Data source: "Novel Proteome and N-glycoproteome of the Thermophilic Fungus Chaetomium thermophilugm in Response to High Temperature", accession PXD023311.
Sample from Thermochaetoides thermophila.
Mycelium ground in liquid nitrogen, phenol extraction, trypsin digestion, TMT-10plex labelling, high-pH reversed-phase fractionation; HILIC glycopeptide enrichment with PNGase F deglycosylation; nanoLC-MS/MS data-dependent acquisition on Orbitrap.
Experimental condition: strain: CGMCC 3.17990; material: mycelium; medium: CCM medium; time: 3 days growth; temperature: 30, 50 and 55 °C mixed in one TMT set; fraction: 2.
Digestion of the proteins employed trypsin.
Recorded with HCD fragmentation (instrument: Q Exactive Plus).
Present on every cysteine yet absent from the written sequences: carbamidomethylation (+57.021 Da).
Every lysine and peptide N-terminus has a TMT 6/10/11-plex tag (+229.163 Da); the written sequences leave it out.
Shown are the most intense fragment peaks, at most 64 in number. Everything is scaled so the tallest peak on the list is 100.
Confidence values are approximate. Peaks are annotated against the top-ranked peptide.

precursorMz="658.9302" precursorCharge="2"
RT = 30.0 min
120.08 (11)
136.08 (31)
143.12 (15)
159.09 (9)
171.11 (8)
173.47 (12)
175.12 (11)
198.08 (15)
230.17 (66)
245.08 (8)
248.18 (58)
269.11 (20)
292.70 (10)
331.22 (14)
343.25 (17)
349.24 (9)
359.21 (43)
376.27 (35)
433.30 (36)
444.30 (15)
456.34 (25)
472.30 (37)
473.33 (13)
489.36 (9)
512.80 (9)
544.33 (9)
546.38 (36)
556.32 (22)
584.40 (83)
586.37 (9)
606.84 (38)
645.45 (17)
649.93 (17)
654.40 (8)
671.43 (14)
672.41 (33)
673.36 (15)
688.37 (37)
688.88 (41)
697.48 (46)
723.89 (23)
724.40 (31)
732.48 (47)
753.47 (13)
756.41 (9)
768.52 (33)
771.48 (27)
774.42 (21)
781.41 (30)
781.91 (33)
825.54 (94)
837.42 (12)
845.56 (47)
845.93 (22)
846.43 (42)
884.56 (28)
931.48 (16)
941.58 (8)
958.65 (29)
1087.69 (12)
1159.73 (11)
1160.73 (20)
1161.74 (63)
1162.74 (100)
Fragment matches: 376.27 = y1, 433.30 = y2, 546.38 = y3, 645.45 = y4, 732.48 = y5, 845.56 = y6, 958.65 = y7, 359.21 = b1, 472.30 = b2, 672.41 = b4, 771.48 = b5, 884.56 = b6, 941.58 = b7, 654.40 = b4-18, 753.47 = b5-18, 331.22 = a1, 444.30 = a2, 649.93 = precursor-18(2+), 230.17 = whole tag
Likeliest peptide: EILSVLGK
Match probability: 99%
Not ruled out: none found
Modifications: only the fixed ones
Monoisotopic mass: 1315.8481 Da
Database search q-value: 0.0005
Protein: polynucleotide adenylyltransferase (CTHT_0029400, G0S852)
Protein's organism: Chaetomium thermophilum
Precursor neutral mass: 1315.846 Da